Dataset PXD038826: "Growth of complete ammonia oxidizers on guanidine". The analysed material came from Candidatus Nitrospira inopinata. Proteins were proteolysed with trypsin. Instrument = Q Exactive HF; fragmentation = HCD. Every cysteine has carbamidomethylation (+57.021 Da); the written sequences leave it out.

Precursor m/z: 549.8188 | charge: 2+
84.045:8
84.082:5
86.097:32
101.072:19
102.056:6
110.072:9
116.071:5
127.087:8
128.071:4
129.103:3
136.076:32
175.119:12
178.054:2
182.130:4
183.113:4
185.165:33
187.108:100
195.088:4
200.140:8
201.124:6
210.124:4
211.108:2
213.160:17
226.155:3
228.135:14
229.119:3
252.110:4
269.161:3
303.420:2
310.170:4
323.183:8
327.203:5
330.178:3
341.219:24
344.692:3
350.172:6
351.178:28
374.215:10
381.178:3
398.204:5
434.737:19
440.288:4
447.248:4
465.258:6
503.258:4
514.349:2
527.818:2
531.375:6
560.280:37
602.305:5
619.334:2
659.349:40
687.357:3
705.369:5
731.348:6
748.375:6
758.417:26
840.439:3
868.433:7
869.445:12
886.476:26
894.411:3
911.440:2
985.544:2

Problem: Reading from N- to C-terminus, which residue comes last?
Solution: That is arginine (R).

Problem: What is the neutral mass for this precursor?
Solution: The calculation (m/z − 1.00728) × 2 returns 1097.623 Da.

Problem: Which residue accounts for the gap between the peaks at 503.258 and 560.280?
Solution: Here the gap is 57.022, a match for glycine (G) with its residue mass of 57.021.

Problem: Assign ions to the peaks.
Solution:
| m/z | ion |
|---|---|
| 84.045 | immonium E-H2O |
| 86.097 | immonium L/I |
| 101.072 | immonium Q |
| 102.056 | immonium E |
| 175.119 | y1 |
| 185.165 | a2 |
| 200.140 | internal VQ-CO |
| 213.160 | b2 |
| 228.135 | internal VQ |
| 327.203 | internal VQV |
| 330.178 | y6++ |
| 341.219 | b3 |
| 374.215 | y3 |
| 434.737 | y8-H2O++ |
| 440.288 | b4 |
| 503.258 | y4 |
| 560.280 | y5 |
| 659.349 | y6 |
| 758.417 | y7 |
| 869.445 | y8-NH3 |
| 886.476 | y8 |
| 985.544 | y9 |

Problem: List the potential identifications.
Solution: IVQVVGEAQR 99%

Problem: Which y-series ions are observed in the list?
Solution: y1, y3, y4, y5, y6, y7, y8 and y9.